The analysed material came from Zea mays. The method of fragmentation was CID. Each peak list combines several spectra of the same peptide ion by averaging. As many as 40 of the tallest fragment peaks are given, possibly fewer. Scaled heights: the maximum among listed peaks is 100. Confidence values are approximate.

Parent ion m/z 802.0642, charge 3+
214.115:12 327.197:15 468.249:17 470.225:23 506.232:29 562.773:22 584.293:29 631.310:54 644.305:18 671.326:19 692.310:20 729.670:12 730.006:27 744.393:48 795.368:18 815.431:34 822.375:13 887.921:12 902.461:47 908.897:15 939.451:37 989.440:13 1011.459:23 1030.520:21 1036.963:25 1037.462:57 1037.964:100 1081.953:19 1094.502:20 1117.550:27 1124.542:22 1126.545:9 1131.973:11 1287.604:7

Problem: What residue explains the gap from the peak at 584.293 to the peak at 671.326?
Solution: Peak-to-peak difference 87.033; matches serine (S), residue mass 87.032.

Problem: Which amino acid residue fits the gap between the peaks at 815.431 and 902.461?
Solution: The residue mass of serine (S) is 87.032, which matches the gap of 87.030.

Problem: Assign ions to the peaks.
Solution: int. AAA at 214.12 | y5 at 468.25 | b10^2 at 506.23 | b11^2 at 562.77 | b6 at 584.29 | y6 at 631.31 | b12^2 at 644.31 | b7 at 671.33 | y7 at 744.39 | b15^2 at 795.37 | y8 at 815.43 | b16-NH3^2 at 822.38 | y9 at 902.46 | b10 at 1011.46 | y10 at 1030.52 | y11 at 1117.55 | b11 at 1124.54 | b12 at 1287.60

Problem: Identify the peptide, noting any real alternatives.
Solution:
1. SGKPDVSPNELYSQSAIYVAAAH - 99%

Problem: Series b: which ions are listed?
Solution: b6, b7, b10, b11, b12 and b15.